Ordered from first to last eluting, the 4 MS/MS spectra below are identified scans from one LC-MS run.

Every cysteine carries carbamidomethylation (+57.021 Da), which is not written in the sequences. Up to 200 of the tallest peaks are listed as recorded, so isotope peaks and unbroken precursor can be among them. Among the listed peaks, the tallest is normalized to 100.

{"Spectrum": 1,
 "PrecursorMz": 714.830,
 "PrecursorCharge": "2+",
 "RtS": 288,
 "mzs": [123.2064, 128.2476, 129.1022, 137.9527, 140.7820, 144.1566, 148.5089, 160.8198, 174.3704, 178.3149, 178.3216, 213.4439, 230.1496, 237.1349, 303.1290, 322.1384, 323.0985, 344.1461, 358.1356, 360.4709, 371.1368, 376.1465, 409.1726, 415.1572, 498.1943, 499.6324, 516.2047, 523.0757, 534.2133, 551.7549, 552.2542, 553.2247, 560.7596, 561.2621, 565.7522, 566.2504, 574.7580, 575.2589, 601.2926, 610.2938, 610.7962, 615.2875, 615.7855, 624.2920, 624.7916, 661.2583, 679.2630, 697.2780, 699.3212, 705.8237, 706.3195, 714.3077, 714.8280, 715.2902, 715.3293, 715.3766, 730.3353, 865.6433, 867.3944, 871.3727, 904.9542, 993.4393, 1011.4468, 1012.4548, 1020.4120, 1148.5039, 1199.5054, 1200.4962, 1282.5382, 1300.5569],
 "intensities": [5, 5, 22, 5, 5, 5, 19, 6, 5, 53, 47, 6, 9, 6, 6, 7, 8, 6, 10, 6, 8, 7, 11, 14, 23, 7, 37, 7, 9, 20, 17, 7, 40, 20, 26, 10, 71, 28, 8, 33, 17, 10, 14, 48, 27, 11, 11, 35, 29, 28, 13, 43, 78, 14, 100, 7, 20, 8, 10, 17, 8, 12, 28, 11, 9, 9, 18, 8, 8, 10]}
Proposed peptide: KTAQEGDHGSHVY
Confidence: confident, 99%
Next best: none
Fragment assignments:
715.33,precursor++ isotope
714.83,precursor++
574.76,b11++
624.29,b12++
699.32,y6
1011.45,b10
705.82,precursor-H2O++
575.26,b11++ isotope
624.79,b12++ isotope
565.75,b11-H2O++
730.34,b7
1199.51,y11
871.37,y8
615.79,b12-H2O++ isotope
706.32,precursor-H2O++ isotope
993.44,b10-H2O
1012.45,b10 isotope
867.39,b8
1300.56,y12
615.29,b12-H2O++
566.25,b11-H2O++ isotope
1148.50,b11
230.15,b2
1282.54,y12-H2O

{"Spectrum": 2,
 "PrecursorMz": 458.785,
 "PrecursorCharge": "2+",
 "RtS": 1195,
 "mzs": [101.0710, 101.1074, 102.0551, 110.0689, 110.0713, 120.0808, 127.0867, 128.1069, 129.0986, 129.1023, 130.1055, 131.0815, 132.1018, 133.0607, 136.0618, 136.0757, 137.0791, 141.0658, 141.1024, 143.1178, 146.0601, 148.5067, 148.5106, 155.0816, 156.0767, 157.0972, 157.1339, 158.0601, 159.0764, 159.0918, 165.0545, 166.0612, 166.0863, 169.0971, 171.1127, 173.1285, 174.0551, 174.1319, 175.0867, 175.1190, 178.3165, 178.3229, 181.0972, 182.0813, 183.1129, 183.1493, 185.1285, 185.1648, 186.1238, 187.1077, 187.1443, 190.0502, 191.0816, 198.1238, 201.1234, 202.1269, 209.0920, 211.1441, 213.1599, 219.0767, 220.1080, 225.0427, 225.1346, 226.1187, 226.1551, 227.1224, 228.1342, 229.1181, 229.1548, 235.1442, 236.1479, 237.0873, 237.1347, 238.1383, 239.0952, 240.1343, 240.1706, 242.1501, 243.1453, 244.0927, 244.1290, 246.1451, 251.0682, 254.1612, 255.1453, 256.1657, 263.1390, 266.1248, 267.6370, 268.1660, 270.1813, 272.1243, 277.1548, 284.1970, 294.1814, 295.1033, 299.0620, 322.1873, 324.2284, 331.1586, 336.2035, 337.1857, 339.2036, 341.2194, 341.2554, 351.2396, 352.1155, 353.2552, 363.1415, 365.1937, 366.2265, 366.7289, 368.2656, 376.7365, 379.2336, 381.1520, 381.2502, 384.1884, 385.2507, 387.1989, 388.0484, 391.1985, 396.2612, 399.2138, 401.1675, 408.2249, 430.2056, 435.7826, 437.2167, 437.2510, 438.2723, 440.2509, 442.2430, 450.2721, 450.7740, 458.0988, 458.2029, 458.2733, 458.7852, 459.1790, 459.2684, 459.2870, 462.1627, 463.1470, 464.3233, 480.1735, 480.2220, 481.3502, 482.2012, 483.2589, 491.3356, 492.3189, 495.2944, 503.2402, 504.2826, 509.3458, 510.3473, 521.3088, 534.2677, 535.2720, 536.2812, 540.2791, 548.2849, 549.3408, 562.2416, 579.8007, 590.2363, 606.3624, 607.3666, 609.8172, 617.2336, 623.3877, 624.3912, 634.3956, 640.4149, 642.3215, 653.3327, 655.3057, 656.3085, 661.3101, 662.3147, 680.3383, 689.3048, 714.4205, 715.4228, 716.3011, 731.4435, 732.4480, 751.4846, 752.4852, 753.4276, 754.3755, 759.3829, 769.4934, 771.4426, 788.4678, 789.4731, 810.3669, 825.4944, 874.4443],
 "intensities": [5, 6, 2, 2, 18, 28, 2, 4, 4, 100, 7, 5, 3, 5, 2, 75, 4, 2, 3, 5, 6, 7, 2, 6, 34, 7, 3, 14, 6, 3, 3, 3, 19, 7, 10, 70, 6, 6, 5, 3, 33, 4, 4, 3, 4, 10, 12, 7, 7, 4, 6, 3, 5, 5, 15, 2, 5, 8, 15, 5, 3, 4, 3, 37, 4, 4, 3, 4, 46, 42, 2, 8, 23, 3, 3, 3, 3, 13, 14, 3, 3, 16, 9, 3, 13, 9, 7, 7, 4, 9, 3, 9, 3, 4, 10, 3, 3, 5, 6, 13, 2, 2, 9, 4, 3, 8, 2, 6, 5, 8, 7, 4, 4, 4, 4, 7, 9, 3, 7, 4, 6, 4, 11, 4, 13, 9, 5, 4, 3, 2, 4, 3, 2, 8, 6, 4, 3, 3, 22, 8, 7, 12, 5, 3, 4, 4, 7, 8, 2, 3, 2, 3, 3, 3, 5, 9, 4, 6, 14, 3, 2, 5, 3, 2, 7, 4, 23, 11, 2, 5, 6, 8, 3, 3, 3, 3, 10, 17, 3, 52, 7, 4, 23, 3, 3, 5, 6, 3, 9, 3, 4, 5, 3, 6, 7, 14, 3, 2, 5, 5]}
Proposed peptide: KGPLLNKF
Confidence: fairly confident, 90%
Next best: none
Fragment assignments:
120.08,imm F
458.79,precursor++
166.09,y1
788.47,y7
459.29,precursor++ isotope
396.26,b4
606.36,b6-NH3
294.18,y2
509.35,b5
751.48,b7
408.22,y3
450.27,precursor-NH3++
623.39,b6
481.35,a5
366.23,y6++
771.44,y7-NH3
169.10,b2-NH3
186.12,b2
731.44,y6
521.31,y4
101.11,a1
450.77,precursor-NH3++ isotope
504.28,y4-NH3
368.27,a4
391.20,y3-NH3
366.73,y6++ isotope
379.23,b4-NH3
510.35,b5 isotope
789.47,y7 isotope
714.42,y6-NH3
752.49,b7 isotope
634.40,y5
732.45,y6 isotope
624.39,b6 isotope
715.42,y6-NH3 isotope
277.15,y2-NH3
492.32,b5-NH3
607.37,b6-NH3 isotope
491.34,b5-H2O

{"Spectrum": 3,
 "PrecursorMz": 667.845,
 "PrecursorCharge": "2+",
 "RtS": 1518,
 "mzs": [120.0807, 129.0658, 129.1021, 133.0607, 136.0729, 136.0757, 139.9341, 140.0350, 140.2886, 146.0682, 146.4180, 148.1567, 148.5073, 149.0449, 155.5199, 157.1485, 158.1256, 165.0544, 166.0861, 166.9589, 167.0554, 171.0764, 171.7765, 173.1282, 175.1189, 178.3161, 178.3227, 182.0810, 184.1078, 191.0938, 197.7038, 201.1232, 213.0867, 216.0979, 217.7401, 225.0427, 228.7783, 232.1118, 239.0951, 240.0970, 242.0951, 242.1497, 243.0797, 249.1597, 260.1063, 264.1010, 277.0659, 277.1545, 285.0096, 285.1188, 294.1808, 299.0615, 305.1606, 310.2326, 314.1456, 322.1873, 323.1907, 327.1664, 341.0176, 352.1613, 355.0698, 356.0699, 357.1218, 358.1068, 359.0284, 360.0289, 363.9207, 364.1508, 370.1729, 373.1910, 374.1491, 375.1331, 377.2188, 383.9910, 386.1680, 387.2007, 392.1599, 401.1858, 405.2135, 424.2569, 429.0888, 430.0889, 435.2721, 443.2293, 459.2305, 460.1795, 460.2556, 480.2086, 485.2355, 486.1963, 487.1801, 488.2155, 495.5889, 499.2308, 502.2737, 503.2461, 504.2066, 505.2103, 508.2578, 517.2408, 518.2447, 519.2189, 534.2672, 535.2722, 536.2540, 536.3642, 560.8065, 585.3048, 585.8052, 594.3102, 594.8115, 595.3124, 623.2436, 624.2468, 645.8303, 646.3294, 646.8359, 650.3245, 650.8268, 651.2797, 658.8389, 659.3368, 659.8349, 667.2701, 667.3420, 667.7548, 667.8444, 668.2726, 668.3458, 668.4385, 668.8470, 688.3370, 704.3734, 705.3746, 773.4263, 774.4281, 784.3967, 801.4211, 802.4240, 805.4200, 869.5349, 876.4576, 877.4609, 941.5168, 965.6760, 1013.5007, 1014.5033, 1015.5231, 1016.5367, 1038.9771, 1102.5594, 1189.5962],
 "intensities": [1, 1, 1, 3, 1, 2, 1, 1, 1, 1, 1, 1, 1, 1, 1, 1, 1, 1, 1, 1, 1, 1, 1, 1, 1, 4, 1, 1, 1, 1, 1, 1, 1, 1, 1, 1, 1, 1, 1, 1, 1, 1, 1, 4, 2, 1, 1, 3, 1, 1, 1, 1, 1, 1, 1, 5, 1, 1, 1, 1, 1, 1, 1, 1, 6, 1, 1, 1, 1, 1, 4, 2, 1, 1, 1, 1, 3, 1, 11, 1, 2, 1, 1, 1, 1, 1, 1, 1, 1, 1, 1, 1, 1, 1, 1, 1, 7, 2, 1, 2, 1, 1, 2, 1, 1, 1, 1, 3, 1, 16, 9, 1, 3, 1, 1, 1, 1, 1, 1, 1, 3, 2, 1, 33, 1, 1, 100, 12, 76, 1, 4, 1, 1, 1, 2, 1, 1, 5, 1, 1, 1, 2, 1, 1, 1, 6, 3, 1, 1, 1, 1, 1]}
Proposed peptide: GASSRATGIPDRF
Confidence: confident, 99%
Next best: none
Fragment assignments:
667.84,precursor++
668.35,precursor++ isotope
1013.50,b11
322.19,y2
801.42,b9
668.85,precursor++ 2nd isotope
658.84,precursor-H2O++
1014.50,b11 isotope
585.30,b12++
534.27,y4
773.43,a9
517.24,y4-NH3
659.34,precursor-H2O++ isotope
876.46,y8
585.81,b12++ isotope
802.42,b9 isotope
805.42,y7
659.83,precursor-H2O++ 2nd isotope
704.37,y6
877.46,y8 isotope
305.16,y2-NH3
459.23,b5
518.24,y4-NH3 isotope
323.19,y2 isotope
774.43,a9 isotope
120.08,imm F
216.10,b3
784.40,b9-NH3
129.07,b2
535.27,y4 isotope
688.34,b8
1189.60,y11-NH3
1102.56,y10-NH3
705.37,y6 isotope
166.09,y1
1015.52,y9-NH3
285.12,b4-H2O

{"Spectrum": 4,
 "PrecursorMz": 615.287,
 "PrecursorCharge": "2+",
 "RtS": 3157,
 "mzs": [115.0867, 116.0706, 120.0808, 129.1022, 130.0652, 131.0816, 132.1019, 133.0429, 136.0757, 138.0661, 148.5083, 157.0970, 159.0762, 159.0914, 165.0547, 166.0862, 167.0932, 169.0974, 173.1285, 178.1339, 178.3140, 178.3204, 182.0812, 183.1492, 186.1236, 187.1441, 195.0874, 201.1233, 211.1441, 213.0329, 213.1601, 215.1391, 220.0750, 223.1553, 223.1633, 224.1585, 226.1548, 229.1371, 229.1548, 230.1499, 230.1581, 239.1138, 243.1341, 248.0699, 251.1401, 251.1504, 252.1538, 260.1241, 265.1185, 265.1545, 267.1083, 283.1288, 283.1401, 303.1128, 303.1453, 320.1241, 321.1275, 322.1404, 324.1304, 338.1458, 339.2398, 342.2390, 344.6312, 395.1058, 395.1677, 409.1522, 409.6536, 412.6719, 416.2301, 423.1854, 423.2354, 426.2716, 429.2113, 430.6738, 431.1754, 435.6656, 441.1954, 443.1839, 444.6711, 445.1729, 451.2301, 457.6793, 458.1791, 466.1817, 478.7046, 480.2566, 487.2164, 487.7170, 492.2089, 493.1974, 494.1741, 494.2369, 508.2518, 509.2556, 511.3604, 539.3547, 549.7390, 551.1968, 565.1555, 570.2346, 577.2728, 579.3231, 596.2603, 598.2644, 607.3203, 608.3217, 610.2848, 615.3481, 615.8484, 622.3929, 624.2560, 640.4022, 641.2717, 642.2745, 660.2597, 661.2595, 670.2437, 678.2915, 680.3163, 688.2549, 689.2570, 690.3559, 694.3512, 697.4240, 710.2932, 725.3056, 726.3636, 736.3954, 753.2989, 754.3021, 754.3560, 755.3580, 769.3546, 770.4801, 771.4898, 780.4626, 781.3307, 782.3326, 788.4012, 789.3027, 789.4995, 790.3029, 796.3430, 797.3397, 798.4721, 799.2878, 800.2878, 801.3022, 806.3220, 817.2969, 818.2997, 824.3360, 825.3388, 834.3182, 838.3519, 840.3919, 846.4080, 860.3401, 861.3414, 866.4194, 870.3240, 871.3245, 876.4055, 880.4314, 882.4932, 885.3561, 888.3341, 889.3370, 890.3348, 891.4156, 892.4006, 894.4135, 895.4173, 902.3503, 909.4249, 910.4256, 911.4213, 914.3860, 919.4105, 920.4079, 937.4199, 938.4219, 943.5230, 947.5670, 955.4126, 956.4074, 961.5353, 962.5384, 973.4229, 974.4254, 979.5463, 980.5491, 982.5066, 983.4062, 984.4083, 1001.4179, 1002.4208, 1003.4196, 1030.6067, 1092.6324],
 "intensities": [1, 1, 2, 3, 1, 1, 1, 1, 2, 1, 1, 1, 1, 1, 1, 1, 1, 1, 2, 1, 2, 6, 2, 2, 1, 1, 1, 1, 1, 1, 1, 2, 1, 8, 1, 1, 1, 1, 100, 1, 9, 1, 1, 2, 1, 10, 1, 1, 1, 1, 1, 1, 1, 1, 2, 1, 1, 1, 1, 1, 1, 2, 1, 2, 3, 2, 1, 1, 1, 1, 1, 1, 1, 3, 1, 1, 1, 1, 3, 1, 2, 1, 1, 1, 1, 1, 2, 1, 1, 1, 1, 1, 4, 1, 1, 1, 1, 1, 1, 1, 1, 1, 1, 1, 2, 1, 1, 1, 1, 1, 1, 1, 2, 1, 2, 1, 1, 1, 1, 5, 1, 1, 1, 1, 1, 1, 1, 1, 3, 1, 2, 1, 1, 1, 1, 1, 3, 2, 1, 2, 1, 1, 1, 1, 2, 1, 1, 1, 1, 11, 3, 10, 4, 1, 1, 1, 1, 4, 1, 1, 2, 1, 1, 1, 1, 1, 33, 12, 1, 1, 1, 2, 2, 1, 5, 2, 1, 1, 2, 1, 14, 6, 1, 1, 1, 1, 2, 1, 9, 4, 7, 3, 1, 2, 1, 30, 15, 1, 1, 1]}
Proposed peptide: SCM(ox)VGHEALPL
Confidence: confident, 99%
Next best: none
Fragment assignments:
229.15,y2
888.33,b8
1001.42,b9
1002.42,b9 isotope
937.42,b9-CH4SO
889.34,b8 isotope
817.30,b7
824.34,b8-CH4SO
973.42,a9
230.16,y2 isotope
938.42,b9-CH4SO isotope
688.25,b6
825.34,b8-CH4SO isotope
974.43,a9 isotope
860.34,a8
753.30,b7-CH4SO
395.17,GHEA internal
818.30,b7 isotope
129.10,VG-CO internal
444.67,b8++
248.07,b2
983.41,b9-H2O
409.15,b7++
789.30,a7
660.26,a6
342.24,y3
870.32,b8-H2O
395.11,b3
451.23,HEAL internal
624.26,b6-CH4SO
984.41,b9-H2O isotope
861.34,a8 isotope
1003.42,b9 2nd isotope
338.15,HEA internal
689.26,b6 isotope
211.14,y2-H2O
324.13,GHE internal
754.30,b7-CH4SO isotope
799.29,b7-H2O
409.65,b7++ isotope
445.17,b8++ isotope
890.33,b8 2nd isotope
551.20,b5
982.51,y9
871.32,b8-H2O isotope
220.08,a2
494.17,b4
549.74,b10++
267.11,HE internal
195.09,GH internal
790.30,a7 isotope
670.24,b6-H2O
344.63,b6++
157.10,VG internal
132.10,y1
661.26,a6 isotope
492.21,b9-H2O++
800.29,b7-H2O isotope
736.40,y7
435.67,b8-H2O++
466.18,a4
239.11,HE-CO internal
167.09,GH-CO internal
133.04,imm C(cam)

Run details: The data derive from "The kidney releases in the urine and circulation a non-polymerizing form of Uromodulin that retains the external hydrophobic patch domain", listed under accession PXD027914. The origin of the sample is Homo sapiens. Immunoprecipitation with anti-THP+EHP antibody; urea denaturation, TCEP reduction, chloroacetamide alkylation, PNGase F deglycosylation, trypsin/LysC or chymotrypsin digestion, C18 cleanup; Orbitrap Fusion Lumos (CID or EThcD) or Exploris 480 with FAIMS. Recorded for this sample: method: Orbitrap Fusion Lumos, chymotrypsin digest, EThcD. Digestion: chymotrypsin. The experiment used HCD for fragmentation.